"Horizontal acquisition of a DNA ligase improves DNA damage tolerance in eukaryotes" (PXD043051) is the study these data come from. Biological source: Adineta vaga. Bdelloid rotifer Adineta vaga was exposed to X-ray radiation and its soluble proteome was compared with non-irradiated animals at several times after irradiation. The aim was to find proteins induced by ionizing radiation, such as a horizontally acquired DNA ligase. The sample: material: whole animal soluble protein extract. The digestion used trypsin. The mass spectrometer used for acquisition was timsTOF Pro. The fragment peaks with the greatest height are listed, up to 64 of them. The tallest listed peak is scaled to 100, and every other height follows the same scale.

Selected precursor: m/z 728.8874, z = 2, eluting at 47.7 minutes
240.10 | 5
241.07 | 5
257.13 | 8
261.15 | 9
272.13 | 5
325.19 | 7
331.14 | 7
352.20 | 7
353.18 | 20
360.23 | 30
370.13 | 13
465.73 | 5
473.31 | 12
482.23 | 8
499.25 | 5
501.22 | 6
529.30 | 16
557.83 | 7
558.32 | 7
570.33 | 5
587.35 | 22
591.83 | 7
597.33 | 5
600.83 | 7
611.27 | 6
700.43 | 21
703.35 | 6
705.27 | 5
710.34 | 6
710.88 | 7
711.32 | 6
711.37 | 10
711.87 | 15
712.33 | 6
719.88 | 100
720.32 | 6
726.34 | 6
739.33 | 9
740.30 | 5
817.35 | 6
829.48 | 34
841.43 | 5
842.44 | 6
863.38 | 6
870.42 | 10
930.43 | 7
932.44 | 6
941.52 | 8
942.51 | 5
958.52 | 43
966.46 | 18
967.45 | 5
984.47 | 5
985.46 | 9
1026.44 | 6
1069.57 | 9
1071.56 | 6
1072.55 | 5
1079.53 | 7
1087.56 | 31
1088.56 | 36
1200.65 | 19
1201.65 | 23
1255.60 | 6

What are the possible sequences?
QQIEEELNIVNK
Conf.: 0.99
Other possibilities: none

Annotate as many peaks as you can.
[(719.88, "parent-H2O++"), (958.52, "y_8"), (1088.56, "y_9 isotope"), (829.48, "y_7"), (1087.56, "y_9"), (360.23, "y_3"), (1201.65, "y_10 isotope"), (587.35, "y_5"), (700.43, "y_6"), (353.18, "b_3-NH3"), (1200.65, "y_10"), (966.46, "b_8-H2O"), (473.31, "y_4"), (870.42, "b_7"), (261.15, "y_2"), (1069.57, "y_9-H2O"), (739.33, "b_6-H2O"), (257.13, "b_2"), (482.23, "b_4-NH3"), (1079.53, "b_9-H2O"), (600.83, "y_10++"), (352.20, "b_3-H2O"), (591.83, "y_10-H2O++"), (501.22, "int. IEEE"), (611.27, "b_5-NH3"), (570.33, "y_5-NH3"), (984.47, "b_8"), (499.25, "b_4"), (967.45, "b_8-NH3"), (740.30, "b_6-NH3")]

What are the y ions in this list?
y2, y3, y4, y5, y6, y7, y8, y9 and y10.

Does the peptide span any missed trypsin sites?
Zero.

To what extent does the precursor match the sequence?
Theoretical m/z = 728.8857, thus error = +2.3 ppm.